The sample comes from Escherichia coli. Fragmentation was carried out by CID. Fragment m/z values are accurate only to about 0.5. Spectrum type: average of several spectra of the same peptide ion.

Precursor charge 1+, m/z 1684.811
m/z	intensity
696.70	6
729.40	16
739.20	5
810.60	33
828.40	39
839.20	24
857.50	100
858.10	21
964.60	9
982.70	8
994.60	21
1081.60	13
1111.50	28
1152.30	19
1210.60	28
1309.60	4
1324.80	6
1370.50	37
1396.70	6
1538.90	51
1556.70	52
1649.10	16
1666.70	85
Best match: AAQYVASHPGEVC(cam)PAK (near certain)
Formula: C73H113N21O23S; Monoisotopic mass: 1683.8039 Da; Bond coverage: 7 of 15; Source protein: Alkyl hydroperoxide reductase C (ahpC, P0AE08); Position in protein: 154-169; Residues the ladder does not order: A1-A6, P9-E11, P14-A15
Peak identities:
696.70	6	unassigned
729.40	16	unassigned
739.20	5	unassigned
810.60	33	b8-H2O
828.40	39	b8
839.20	24	unassigned
857.50	100	y8
858.10	21	unassigned
964.60	9	b10-H2O
982.70	8	unassigned
994.60	21	y9
1081.60	13	y10
1111.50	28	b11
1152.30	19	unassigned
1210.60	28	b12
1309.60	4	unassigned
1324.80	6	unassigned
1370.50	37	b13
1396.70	6	unassigned
1538.90	51	b15
1556.70	52	unassigned
1649.10	16	unassigned
1666.70	85	prec-H2O